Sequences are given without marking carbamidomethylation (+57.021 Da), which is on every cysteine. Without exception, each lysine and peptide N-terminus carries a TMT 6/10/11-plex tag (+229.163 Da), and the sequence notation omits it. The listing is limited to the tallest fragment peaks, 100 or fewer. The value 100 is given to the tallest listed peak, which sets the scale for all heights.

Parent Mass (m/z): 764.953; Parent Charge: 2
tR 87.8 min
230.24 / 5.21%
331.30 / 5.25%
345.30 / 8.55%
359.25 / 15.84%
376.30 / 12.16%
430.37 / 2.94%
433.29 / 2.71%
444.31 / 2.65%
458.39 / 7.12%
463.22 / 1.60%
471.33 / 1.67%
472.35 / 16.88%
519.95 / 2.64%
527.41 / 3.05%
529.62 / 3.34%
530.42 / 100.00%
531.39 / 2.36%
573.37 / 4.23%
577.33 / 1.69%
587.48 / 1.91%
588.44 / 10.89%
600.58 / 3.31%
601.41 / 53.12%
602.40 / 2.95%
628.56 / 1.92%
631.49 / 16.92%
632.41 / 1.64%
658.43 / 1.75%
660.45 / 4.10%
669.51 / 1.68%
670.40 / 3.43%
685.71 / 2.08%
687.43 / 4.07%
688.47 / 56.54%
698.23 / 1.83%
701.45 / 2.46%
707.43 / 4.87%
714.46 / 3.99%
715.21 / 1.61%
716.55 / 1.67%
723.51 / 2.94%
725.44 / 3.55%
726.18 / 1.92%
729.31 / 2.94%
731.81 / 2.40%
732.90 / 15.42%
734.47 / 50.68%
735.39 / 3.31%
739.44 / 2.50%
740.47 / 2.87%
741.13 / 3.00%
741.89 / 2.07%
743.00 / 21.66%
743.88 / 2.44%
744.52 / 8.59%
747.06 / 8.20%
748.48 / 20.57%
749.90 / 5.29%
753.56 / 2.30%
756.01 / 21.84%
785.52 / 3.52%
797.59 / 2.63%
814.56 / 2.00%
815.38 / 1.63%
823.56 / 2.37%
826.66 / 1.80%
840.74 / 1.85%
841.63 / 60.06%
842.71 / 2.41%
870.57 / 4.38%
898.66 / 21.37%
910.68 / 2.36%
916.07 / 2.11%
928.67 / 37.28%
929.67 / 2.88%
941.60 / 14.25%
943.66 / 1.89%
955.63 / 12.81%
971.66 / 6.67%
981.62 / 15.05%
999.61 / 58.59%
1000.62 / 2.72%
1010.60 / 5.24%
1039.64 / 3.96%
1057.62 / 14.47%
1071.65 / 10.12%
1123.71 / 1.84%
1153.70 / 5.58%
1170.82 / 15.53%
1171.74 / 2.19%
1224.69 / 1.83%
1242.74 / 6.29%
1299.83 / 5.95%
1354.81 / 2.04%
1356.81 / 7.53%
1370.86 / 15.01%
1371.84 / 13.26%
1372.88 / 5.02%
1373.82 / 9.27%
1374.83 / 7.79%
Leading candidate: ELESPLTPGK
Match probability: 99%
PTMs: only the fixed ones
Elemental formula: C63[13C]8H119N13[15N]2O21
Share of listed intensity explained: 61%
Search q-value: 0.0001
Neutral mass: 1527.891 Da
Stretches of unproven order: none
Peak annotations:
- 331.30: a1
- 359.25: b1
- 376.30: y1
- 433.29: y2
- 444.31: a2
- 472.35: b2
- 530.42: y3
- 531.39: y3 isotope
- 573.37: a3
- 601.41: b3
- 602.40: b3 isotope
- 631.49: y4
- 632.41: y4 isotope
- 660.45: a4
- 670.40: b4-H2O
- 688.47: b4
- 744.52: y5
- 756.01: prec-H2O^2
- 785.52: b5
- 823.56: y6-H2O
- 841.63: y6
- 842.71: y6 isotope
- 870.57: a6
- 898.66: b6
- 910.68: y7-H2O
- 928.67: y7
- 929.67: y7 isotope
- 971.66: a7
- 981.62: b7-H2O
- 999.61: b7
- 1000.62: b7 isotope
- 1039.64: y8-H2O
- 1057.62: y8
- 1170.82: y9
- 1171.74: y9 isotope

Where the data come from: Source species: Homo sapiens. Sample details: run type: fraction series; strain: Jurkat; material: cells; health: T-cell acute lymphoblastic leukemia cell line; time: 4 hours; tmt channels: vehicle (DMSO) x3, ALV1 1 µM, ALV2 1 µM; fraction: 14. Cleaved with trypsin. Peptides were fragmented with CID and the spectra were recorded on Orbitrap Fusion Lumos. MS2 resolution: low (0.5 m/z tolerance).